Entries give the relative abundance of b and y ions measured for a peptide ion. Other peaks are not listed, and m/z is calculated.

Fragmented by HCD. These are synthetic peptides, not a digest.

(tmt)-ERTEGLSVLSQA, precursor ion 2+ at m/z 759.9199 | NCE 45
218.114 = 9.0 y(2)
305.146 = 5.0 y(3)
359.213 = 27.0 b(1)
458.258 = 28.0 b(6)²⁺
501.775 = 100.0 b(7)²⁺
515.314 = 13.0 b(2)
551.309 = 23.0 b(8)²⁺
607.851 = 8.0 b(9)²⁺
616.362 = 4.0 b(3)
651.367 = 3.0 b(10)²⁺
715.396 = 6.0 b(11)²⁺
717.414 = 11.0 y(7)
745.404 = 18.0 b(4)
802.426 = 15.0 b(5)
915.510 = 15.0 b(6)
1002.542 = 41.0 b(7)
1101.610 = 12.0 b(8)

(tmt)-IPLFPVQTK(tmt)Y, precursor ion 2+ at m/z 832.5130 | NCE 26
343.254 = 77.0 b(1)
539.339 = 4.0 y(2)
553.391 = 5.0 b(3)
556.321 = 3.0 y(7)²⁺
640.387 = 4.0 y(3)
661.390 = 18.0 y(9)²⁺
700.460 = 14.0 b(4)
741.976 = 8.0 b(9)²⁺
768.445 = 4.0 y(4)
867.514 = 3.0 y(5)
964.567 = 39.0 y(6)
1111.635 = 8.0 y(7)
1224.719 = 2.0 y(8)
1321.772 = 100.0 y(9)

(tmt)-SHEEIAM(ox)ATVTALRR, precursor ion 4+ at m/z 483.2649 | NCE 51
175.119 = 96.0 y(1)
227.634 = 40.0 b(2)²⁺
258.174 = 9.0 y(4)²⁺
292.156 = 43.0 b(3)²⁺
308.698 = 7.0 y(5)²⁺
317.202 = 72.0 b(1)
331.220 = 5.0 y(2)
356.677 = 46.0 b(4)²⁺
358.232 = 12.0 y(6)²⁺
408.756 = 6.0 y(7)²⁺
413.219 = 5.0 b(5)²⁺
444.275 = 4.0 y(8)²⁺
448.737 = 2.0 b(6)²⁺
454.261 = 100.0 b(2)
515.341 = 5.0 y(4)
583.304 = 27.0 b(3)
616.389 = 9.0 y(5)
712.346 = 17.0 b(4)
715.457 = 2.0 y(6)
887.542 = 2.0 y(8)

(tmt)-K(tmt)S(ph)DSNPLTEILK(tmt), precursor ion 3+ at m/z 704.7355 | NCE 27
376.276 = 46.0 y(1)
377.717 = 15.0 b(2)²⁺
435.230 = 76.0 b(3)²⁺
478.746 = 25.0 b(4)²⁺
489.360 = 70.0 y(2)
521.839 = 16.0 y(7)²⁺
535.768 = 100.0 b(5)²⁺
584.294 = 14.0 b(6)²⁺
602.444 = 25.0 y(3)
640.836 = 76.0 b(7)²⁺
691.360 = 13.0 b(8)²⁺
731.486 = 26.0 y(4)
755.881 = 46.0 b(9)²⁺
812.423 = 61.0 b(10)²⁺
832.534 = 45.0 y(5)
868.965 = 36.0 b(11)²⁺
869.453 = 27.0 b(3)
1042.671 = 38.0 y(7)
1070.528 = 6.0 b(5)
1156.714 = 6.0 y(8)
1243.746 = 13.0 y(9)
1280.665 = 7.0 b(7)

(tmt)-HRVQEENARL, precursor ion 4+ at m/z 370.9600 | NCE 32
132.102 = 7.0 y(1)
175.115 = 12.0 b(2)³⁺
184.118 = 10.0 b(1)²⁺
208.138 = 8.0 b(3)³⁺
250.824 = 17.0 b(4)³⁺
262.169 = 88.0 b(2)²⁺
288.203 = 25.0 y(2)
293.838 = 3.0 b(5)³⁺
311.703 = 32.0 b(3)²⁺
359.240 = 67.0 y(3)
366.188 = 3.0 y(6)²⁺
375.732 = 100.0 b(4)²⁺
440.254 = 69.0 b(5)²⁺
473.283 = 56.0 y(4)
504.775 = 28.0 b(6)²⁺
561.796 = 6.0 b(7)²⁺

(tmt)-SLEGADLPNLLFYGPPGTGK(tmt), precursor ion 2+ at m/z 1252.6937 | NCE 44
317.202 = 27.0 b(1)
376.276 = 9.0 y(1)
430.286 = 13.0 b(2)
433.297 = 12.0 y(2)
534.345 = 5.0 y(3)
559.329 = 21.0 b(3)
591.366 = 6.0 y(4)
616.350 = 15.0 b(4)
687.387 = 14.0 b(5)
688.419 = 23.0 y(5)
785.472 = 22.0 y(6)
802.414 = 100.0 b(6)
842.493 = 16.0 y(7)
915.498 = 26.0 b(7)
1005.557 = 5.0 y(8)
1012.551 = 2.0 b(8)
1126.594 = 11.0 b(9)
1152.625 = 2.0 y(9)
1239.678 = 4.0 b(10)
1352.762 = 1.0 b(11)

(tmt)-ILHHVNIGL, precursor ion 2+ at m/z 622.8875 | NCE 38
132.102 = 1.0 y(1)
189.123 = 2.0 y(2)
302.207 = 3.0 y(3)
343.254 = 15.0 b(1)
365.732 = 96.0 b(4)²⁺
415.266 = 35.0 b(5)²⁺
456.338 = 33.0 b(2)
472.287 = 86.0 b(6)²⁺
528.829 = 8.0 b(7)²⁺
557.340 = 6.0 b(8)²⁺
593.397 = 100.0 b(3)
652.378 = 2.0 y(6)
730.456 = 14.0 b(4)
829.525 = 3.0 b(5)

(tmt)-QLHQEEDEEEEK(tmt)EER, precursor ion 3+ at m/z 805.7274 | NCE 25
304.162 = 50.0 y(2)
653.820 = 100.0 y(8)²⁺
1056.510 = 100.0 b(13)²⁺
1109.542 = 50.0 b(7)
1121.032 = 50.0 b(14)²⁺

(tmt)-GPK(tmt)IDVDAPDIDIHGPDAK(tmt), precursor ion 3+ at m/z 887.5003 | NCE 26
287.192 = 4.0 b(1)
358.711 = 1.0 y(5)²⁺
371.255 = 2.0 b(3)²⁺
376.276 = 15.0 y(1)
427.240 = 38.0 y(6)²⁺
427.797 = 2.0 b(4)²⁺
447.313 = 44.0 y(2)
483.782 = 8.0 y(7)²⁺
485.310 = 31.0 b(5)²⁺
534.845 = 4.0 b(6)²⁺
541.296 = 3.0 y(8)²⁺
562.340 = 5.0 y(3)
592.358 = 54.0 b(7)²⁺
597.838 = 6.0 y(9)²⁺
627.877 = 20.0 b(8)²⁺
659.393 = 42.0 y(4)
676.403 = 3.0 b(9)²⁺
703.878 = 5.0 y(11)²⁺
716.414 = 100.0 y(5)
733.916 = 32.0 b(10)²⁺
739.396 = 6.0 y(12)²⁺
741.502 = 4.0 b(3)
790.458 = 6.0 b(11)²⁺
846.444 = 2.0 y(14)²⁺
847.972 = 72.0 b(12)²⁺
853.473 = 31.0 y(6)
904.514 = 14.0 b(13)²⁺
966.557 = 9.0 y(7)
969.613 = 16.0 b(5)
973.043 = 7.0 b(14)²⁺
1001.554 = 5.0 b(15)²⁺
1068.682 = 4.0 b(6)
1081.584 = 6.0 y(8)
1107.594 = 4.0 b(17)²⁺
1183.709 = 33.0 b(7)
1187.655 = 1.0 y(18)²⁺
1194.668 = 4.0 y(9)
1254.746 = 14.0 b(8)
1309.695 = 2.0 y(10)
1406.748 = 4.0 y(11)
1466.826 = 9.0 b(10)
1477.785 = 3.0 y(12)
1579.910 = 1.0 b(11)
1691.880 = 1.0 y(14)
1694.937 = 13.0 b(12)
1808.021 = 5.0 b(13)

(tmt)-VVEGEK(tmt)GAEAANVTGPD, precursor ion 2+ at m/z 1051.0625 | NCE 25
231.098 = 13.0 y(2)
288.119 = 4.0 y(3)
329.239 = 6.0 b(1)
389.167 = 8.0 y(4)
428.307 = 3.0 b(2)
488.235 = 6.0 y(5)
557.350 = 9.0 b(3)
602.278 = 5.0 y(6)
679.390 = 7.0 b(9)²⁺
714.909 = 9.0 b(10)²⁺
743.414 = 5.0 b(5)
750.427 = 14.0 b(11)²⁺
807.449 = 34.0 b(12)²⁺
856.983 = 100.0 b(13)²⁺
907.507 = 89.0 b(14)²⁺
936.017 = 70.0 b(15)²⁺
984.544 = 9.0 b(16)²⁺
1357.773 = 4.0 b(9)
1358.711 = 4.0 y(12)
1499.847 = 6.0 b(11)
1712.958 = 4.0 b(13)

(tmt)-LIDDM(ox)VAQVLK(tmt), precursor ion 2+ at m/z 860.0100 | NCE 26
343.254 = 48.0 b(1)
376.276 = 75.0 y(1)
456.338 = 41.0 b(2)
489.360 = 50.0 y(2)
571.365 = 100.0 b(3)
588.428 = 23.0 y(3)
686.392 = 94.0 b(4)
688.886 = 2.0 y(10)²⁺
716.487 = 24.0 y(4)
787.524 = 32.0 y(5)
833.428 = 12.0 b(5)
886.592 = 12.0 y(6)
932.496 = 20.0 b(6)
1003.533 = 14.0 b(7)
1033.628 = 43.0 y(7)
1131.592 = 13.0 b(8)
1148.655 = 44.0 y(8)
1230.660 = 23.0 b(9)
1263.682 = 19.0 y(9)
1343.744 = 21.0 b(10)
1376.766 = 16.0 y(10)

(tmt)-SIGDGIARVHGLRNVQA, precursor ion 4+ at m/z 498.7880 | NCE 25
218.114 = 4.4 y(2)
412.573 = 15.6 b(10)³⁺
430.286 = 20.0 b(2)
431.581 = 5.6 b(11)³⁺
445.265 = 4.4 y(12)³⁺
464.272 = 13.3 y(13)³⁺
469.275 = 13.3 b(12)³⁺
487.308 = 25.6 b(3)
497.283 = 5.6 y(9)²⁺
502.615 = 22.2 y(14)³⁺
521.622 = 6.7 y(15)³⁺
549.827 = 13.3 b(9)²⁺
559.323 = 14.4 b(14)³⁺
592.346 = 57.8 b(15)³⁺
602.335 = 31.1 b(4)
610.852 = 35.5 y(11)²⁺
618.357 = 7.8 b(10)²⁺
635.032 = 100.0 b(16)³⁺
646.867 = 7.8 b(11)²⁺
659.356 = 31.1 b(5)
667.394 = 10.0 y(12)²⁺
695.905 = 11.1 y(13)²⁺
753.418 = 7.8 y(14)²⁺

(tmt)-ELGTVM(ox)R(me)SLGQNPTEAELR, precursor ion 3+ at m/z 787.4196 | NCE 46
175.119 = 96.0 y(1)
288.203 = 100.0 y(2)
359.213 = 71.0 b(1)
417.246 = 7.0 y(3)
472.297 = 26.0 b(2)
488.283 = 37.0 y(4)
529.318 = 40.0 b(3)
617.325 = 10.0 y(5)
630.366 = 54.0 b(4)
716.395 = 4.0 b(11)²⁺
718.373 = 12.0 y(6)
729.434 = 27.0 b(5)
773.416 = 5.0 b(12)²⁺
815.426 = 36.0 y(7)
816.412 = 9.0 y(14)²⁺
929.469 = 11.0 y(8)
1057.527 = 4.0 y(9)
1114.549 = 18.0 y(10)
1227.633 = 8.0 y(11)
1314.665 = 11.0 y(12)